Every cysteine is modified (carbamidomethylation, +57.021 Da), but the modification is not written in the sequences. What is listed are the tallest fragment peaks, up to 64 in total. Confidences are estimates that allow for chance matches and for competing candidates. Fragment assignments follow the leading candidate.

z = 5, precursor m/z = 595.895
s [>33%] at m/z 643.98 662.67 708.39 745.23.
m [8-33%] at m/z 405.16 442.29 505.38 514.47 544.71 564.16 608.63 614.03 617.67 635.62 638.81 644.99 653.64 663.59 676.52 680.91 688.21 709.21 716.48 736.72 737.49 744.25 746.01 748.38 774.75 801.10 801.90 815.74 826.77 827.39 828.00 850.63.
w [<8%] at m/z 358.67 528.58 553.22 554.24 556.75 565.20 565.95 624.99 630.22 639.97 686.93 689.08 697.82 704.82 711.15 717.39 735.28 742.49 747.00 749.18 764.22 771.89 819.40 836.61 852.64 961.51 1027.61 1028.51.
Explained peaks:
- b3, 405.16
- y8++, 514.47
- y4, 553.22
- y10++, 614.03
- y16+++, 635.62
- b11++, 638.81
- y11++, 662.67
- b12++, 688.21
- y5, 716.48
- y5 isotope, 717.39
- y12++, 744.25
- b6 or b13++, 745.23
- y13++, 801.10
- b14++, 826.77
- y14++, 850.63
- y8, 1027.61
Putative peptide: CPFPSRPDN(deam)GFVNYPAKPTLYYKDK (85%) or CPFPSR(cit)PDNGFVNYPAKPTLYYKDK (5%)
Mods: deamidation on N9 | Calculated monoisotopic mass: 2974.4324 Da | Explained intensity: 37% | Protein's organism: Homo sapiens | Order taken from the database: C1-F3, P4-N9, G10-F11, A16-K17, P18-L20, Y22-K25

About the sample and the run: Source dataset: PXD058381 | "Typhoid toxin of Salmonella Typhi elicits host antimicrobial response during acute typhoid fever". This one is from Homo sapiens. Recorded for this sample: material: blood plasma, immunodepleted of 14 abundant proteins. The peptides result from digestion with trypsin. Data were collected with CID fragmentation on LTQ Orbitrap Elite. The fragment scans are low resolution (about ±0.5 m/z).